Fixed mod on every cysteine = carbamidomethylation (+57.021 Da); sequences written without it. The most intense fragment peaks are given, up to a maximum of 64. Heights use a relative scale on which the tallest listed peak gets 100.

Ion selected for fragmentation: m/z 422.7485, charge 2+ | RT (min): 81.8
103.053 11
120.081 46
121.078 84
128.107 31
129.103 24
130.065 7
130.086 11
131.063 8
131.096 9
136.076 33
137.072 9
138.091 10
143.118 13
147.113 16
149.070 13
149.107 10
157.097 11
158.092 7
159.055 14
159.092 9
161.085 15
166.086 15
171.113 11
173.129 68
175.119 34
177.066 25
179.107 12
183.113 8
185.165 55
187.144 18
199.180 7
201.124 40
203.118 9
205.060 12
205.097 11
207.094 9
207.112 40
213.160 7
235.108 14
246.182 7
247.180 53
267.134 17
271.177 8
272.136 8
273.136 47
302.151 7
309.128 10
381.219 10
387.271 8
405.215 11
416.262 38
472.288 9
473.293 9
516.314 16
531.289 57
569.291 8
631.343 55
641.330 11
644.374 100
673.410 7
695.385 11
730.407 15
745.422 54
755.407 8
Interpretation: VTIDQLR, 0.95
Modifications: none
Mass error: +1.2 ppm
Matched intensity: 30%
Backbone bonds with an ion: 5 of 6
Fragment matches: y1+ = 175.119, y3+ = 416.262, y4+ = 531.289, y5+ = 644.374, y6+ = 745.422, b2+ = 201.124, y1-NH3+ = 158.092, y2-NH3+ = 271.177, b2-H2O+ = 183.113, a2+ = 173.129

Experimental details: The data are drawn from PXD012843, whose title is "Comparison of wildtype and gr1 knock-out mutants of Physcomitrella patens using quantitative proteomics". The sample under study is from Physcomitrium patens. Recorded for this sample: material: protonema; treatment: high light; time: 1 h; mixed genotypes: wild type background (plastid roGFP2 sensor line) and gr1 knockout. The sample was digested using trypsin. Run on Q Exactive, fragmented with HCD.